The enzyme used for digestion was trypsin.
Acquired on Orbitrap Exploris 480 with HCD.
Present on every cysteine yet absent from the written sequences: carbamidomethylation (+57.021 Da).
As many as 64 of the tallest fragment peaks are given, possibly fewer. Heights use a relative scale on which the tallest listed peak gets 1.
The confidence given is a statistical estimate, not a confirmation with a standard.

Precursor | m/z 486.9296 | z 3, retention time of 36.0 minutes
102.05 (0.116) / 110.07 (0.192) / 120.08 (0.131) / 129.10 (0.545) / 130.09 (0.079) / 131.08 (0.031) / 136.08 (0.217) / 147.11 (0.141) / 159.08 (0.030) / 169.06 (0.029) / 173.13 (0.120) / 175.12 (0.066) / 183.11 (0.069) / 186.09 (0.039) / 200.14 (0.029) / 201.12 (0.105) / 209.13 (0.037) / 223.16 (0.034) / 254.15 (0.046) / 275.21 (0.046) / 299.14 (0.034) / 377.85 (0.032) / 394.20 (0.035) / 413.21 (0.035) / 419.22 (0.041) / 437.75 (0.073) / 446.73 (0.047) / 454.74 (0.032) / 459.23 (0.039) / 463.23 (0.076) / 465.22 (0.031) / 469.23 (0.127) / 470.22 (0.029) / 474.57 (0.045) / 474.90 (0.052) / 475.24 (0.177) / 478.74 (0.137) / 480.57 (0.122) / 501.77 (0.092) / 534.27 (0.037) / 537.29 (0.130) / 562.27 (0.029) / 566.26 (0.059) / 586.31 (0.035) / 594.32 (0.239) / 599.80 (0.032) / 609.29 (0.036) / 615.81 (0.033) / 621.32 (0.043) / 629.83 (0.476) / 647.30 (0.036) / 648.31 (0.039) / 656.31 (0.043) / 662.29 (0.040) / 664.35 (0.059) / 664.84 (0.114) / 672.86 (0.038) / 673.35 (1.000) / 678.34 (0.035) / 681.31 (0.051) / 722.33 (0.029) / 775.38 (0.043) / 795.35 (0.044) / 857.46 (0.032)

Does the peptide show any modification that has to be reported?
No, nothing to report.

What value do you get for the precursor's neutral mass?
(m/z − 1.00728) × 3 = 1457.767 Da.

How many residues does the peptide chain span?
Length: 14 residues.

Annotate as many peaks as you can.
mz,ion
131.08,int(SA-28)
159.08,int(SA)
173.13,a2
175.12,y1
183.11,b2-18
186.09,int(AN)
201.12,b2
254.15,b3-18
437.75,y8^2+
501.77,y9^2+
537.29,y10^2+
594.32,y11^2+
621.32,y12-17^2+
629.83,y12^2+
664.35,y13-18^2+
664.84,y13-17^2+
673.35,y13^2+
857.46,y8-17

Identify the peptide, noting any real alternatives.
ISANAQGSQITGRR (near certain, 99%)

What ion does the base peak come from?
m/z: 673.35 | Ion: y13^2+ | Description: the last 13 residues (SANAQGSQITGRR), charge 2+

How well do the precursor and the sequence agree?
The calculated m/z is 486.9306, so the error is -2.0 ppm.